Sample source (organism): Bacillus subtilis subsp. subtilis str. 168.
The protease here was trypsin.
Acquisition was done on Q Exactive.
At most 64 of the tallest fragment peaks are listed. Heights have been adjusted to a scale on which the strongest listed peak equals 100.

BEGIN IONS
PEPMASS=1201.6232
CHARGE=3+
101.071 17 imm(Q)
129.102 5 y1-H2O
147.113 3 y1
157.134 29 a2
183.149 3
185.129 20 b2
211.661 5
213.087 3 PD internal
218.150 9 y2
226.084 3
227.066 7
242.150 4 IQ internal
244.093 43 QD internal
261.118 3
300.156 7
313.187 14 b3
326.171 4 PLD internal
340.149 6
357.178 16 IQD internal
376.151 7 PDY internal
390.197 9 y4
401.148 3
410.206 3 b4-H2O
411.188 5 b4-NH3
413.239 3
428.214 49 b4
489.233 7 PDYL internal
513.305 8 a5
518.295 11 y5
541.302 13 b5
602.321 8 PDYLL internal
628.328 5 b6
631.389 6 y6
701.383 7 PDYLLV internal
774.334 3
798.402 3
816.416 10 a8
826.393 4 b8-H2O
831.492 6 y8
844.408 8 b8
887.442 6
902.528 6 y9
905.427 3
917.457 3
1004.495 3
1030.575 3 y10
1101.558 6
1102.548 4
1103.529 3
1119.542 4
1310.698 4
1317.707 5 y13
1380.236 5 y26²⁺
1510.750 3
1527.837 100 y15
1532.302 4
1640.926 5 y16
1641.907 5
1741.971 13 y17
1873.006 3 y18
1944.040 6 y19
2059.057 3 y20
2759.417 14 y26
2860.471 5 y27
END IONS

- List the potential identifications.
  AIQDLSDTPDYLLVDAMTLPLDTAQASIIKGDAK
Probability correct: 0.99

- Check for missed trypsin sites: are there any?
  Cleavage did not occur after K30; the total is 1.

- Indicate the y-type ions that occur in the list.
  y1, y2, y4, y5, y6, y8, y9, y10, y13, y15, y16, y17, y18, y19, y20, y26 and y27.

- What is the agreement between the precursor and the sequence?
  theoretical_mz=1201.6218; error=+1.1 ppm.